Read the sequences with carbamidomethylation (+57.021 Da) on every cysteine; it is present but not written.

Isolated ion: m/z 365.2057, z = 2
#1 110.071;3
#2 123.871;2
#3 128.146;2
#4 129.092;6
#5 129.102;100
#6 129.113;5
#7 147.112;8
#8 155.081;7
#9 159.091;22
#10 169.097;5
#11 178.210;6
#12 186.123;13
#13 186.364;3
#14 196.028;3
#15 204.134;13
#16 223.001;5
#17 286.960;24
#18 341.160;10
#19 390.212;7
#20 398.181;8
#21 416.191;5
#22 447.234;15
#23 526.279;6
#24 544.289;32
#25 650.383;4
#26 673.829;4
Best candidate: GKPGWGK, 0.98
PTMs: none
Error: -0.2 ppm
Matched intensity: 75%
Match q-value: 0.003
Observed mass: 728.397 Da
What each peak is: 129.102 is y1-18 | 544.289 is y5 | 159.091 is Imm-W | 447.234 is y4 | 204.134 is y2 | 186.123 is b2 | 341.160 is PGW internal | 147.112 is y1 | 398.181 is PGWG internal | 390.212 is y3 | 526.279 is b5 | 169.097 is b2-17

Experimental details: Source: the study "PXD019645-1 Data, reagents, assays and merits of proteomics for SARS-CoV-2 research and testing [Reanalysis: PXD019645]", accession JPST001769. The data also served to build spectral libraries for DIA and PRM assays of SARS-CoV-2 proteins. Digestion was done with trypsin. The mass spectrometer was Orbitrap Fusion Lumos.